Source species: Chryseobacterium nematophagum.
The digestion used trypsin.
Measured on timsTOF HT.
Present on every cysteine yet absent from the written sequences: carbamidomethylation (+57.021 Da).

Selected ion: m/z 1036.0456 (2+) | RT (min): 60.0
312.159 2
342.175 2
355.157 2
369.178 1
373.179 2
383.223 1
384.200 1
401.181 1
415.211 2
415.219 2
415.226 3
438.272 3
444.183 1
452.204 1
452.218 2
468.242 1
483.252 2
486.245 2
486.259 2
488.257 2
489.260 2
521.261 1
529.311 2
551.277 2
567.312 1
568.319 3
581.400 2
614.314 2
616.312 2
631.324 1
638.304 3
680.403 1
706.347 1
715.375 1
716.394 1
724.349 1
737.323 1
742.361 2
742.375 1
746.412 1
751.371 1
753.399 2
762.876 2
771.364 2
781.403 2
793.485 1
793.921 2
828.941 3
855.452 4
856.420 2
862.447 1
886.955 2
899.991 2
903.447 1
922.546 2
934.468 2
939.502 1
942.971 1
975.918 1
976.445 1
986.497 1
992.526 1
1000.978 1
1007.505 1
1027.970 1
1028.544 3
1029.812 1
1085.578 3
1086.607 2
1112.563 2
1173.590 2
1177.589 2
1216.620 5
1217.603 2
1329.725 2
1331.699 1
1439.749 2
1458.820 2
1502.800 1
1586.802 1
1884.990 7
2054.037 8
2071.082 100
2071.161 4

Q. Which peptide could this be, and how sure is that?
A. SVIDAQQLMYQ[+0.9840]LLEYKK
Conf.: 98%

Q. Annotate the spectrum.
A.
m/z 415.219: b(4)
m/z 438.272: y(3)
m/z 468.242: b(5)-H2O
m/z 486.259: b(5)
m/z 567.312: y(4)
m/z 614.314: b(6)
m/z 680.403: y(5)
m/z 724.349: b(7)-H2O
m/z 742.375: b(7)
m/z 793.485: y(6)
m/z 828.941: y(13)²⁺
m/z 855.452: b(8)
m/z 934.468: y(15)-NH3²⁺
m/z 986.497: b(9)
m/z 992.526: y(16)²⁺
m/z 1085.578: y(8)
m/z 1216.620: y(9)
m/z 1329.725: y(10)
m/z 1439.749: y(11)-H2O
m/z 1884.990: y(15)
m/z 2071.082: prec

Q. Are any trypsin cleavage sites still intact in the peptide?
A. Cleavage did not occur after K16; the total is 1.

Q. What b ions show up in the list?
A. b4, b5, b6, b7, b8 and b9.

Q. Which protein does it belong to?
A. Triosephosphate isomerase (tpiA, A0A3M7L7U7), residues 15 to 31.